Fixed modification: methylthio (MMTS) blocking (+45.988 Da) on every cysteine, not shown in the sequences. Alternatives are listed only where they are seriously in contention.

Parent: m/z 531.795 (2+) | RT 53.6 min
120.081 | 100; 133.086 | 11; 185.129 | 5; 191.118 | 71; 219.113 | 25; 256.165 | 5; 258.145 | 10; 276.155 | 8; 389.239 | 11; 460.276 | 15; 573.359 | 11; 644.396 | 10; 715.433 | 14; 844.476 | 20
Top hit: AFEAALALEK
Estimated confidence: secure
PTMs: none; Formula: C49H79N11O15; Backbone bonds with an ion: 7 of 9; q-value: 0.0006; Protein match: Ferritin (ftn-2, Q9TYS3); Organism: Caenorhabditis elegans; Residues the ladder does not order: A1-F2, E9-K10
Labelled peaks: 120.081 -> imm. F, 191.118 -> a2, 219.113 -> b2, 844.476 -> y8, 460.276 -> y4, 715.433 -> y7, 389.239 -> y3, 573.359 -> y5, 644.396 -> y6, 258.145 -> y2-H2O, 276.155 -> y2, 185.129 -> AL internal, 256.165 -> AAL internal

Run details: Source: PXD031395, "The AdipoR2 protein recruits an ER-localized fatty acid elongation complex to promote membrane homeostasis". The study covers Caenorhabditis elegans and Homo sapiens. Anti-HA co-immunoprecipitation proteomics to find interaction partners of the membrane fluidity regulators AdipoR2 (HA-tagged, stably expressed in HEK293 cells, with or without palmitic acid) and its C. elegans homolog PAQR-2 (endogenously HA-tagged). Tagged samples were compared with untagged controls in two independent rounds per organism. Sample conditions: material: whole worms; extract: anti-HA immunoprecipitate; method: Q Exactive HF, HCD. Digestion: trypsin. Peptide fragmentation: HCD.